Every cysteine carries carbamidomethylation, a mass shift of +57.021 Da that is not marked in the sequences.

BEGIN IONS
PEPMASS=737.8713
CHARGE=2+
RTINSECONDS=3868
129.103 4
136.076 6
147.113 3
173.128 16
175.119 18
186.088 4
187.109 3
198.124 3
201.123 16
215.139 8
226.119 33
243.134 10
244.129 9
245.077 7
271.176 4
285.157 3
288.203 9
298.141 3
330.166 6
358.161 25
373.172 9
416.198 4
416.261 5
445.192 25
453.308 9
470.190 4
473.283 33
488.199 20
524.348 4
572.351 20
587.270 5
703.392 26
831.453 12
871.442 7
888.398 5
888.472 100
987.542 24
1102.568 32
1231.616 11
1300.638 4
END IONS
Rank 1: (+43.01)-SLEDVGQMVGQIR [almost certain]
PTMs: carbamylation on the N-terminus
Formula: C60H103N19O22S
Mass error: +2.4 ppm
Share of listed intensity explained: 80%
Protein: Pyrin (MEFV, O15553)
Organism: Homo sapiens
Fragment annotation: 888.472 is y8+, 226.119 is b2-H2O+, 473.283 is y4+, 1102.568 is y10+, 703.392 is y6+, 358.161 is internal LED, 987.542 is y9+, 488.199 is b4+, 572.351 is y5+, 175.119 is y1+, 831.453 is y7+, 1231.616 is y11+, 243.134 is internal LE, 373.172 is b3+, 288.203 is y2+, 244.129 is b2+, 215.139 is internal LE-CO, 871.442 is y8-NH3+, 245.077 is internal ED, 587.270 is b5+, 416.261 is y3+, 271.176 is y2-NH3+, 186.088 is internal GQ, 470.190 is b4-H2O+, 416.198 is internal VGQM, 285.157 is internal VGQ

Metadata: Taxonomy: Homo sapiens. Sample conditions: clinical group: histologically normal; time: adult; material: monocytes; extract: basic reversed-phase peptide fractionation; method: basic reversed-phase fractionation, LTQ Orbitrap Elite; fraction: 15. The technique used to fragment the peptides was HCD.